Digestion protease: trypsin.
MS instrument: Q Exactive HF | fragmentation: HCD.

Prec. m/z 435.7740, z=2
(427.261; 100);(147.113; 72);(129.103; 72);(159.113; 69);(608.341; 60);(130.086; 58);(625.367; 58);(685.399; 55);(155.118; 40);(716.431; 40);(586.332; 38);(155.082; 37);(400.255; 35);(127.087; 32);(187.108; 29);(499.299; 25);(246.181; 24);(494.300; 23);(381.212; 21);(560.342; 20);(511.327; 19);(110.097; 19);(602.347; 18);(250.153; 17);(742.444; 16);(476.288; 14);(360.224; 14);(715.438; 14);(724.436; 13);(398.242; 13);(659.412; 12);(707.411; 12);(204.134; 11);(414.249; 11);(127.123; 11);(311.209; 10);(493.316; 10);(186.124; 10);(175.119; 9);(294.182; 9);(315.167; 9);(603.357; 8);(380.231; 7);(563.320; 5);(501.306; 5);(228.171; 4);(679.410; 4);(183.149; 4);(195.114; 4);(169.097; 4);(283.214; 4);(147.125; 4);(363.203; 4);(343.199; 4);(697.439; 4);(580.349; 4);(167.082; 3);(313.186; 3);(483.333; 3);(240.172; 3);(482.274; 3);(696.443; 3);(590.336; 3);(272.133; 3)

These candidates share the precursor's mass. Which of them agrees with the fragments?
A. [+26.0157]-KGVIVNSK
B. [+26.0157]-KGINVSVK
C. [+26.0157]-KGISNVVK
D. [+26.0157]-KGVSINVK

D. The b and y ion matches total 7 for A, 8 for B, 8 for C and 13 for D.

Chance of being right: 90%
Fragment annotation:
- 147.113: y1
- 246.181: y2
- 360.224: y3
- 560.342: y5
- 659.412: y6
- 716.431: y7
- 155.118: b1
- 311.209: b3
- 398.242: b4
- 511.327: b5
- 625.367: b6
- 313.186: b6++
- 724.436: b7
- 129.103: y1-H2O
- 130.086: y1-NH3
- 228.171: y2-H2O
- 343.199: y3-NH3
- 195.114: b2-NH3
- 294.182: b3-NH3
- 380.231: b4-H2O
- 381.212: b4-NH3
- 493.316: b5-H2O
- 494.300: b5-NH3
- 608.341: b6-NH3
- 707.411: b7-NH3
- 127.123: a1
- 283.214: a3
- 696.443: a7
- 427.261: precursor-NH3++
- 159.113: VS-CO internal
- 169.097: VS-H2O internal
- 187.108: VS internal
- 315.167: SIN internal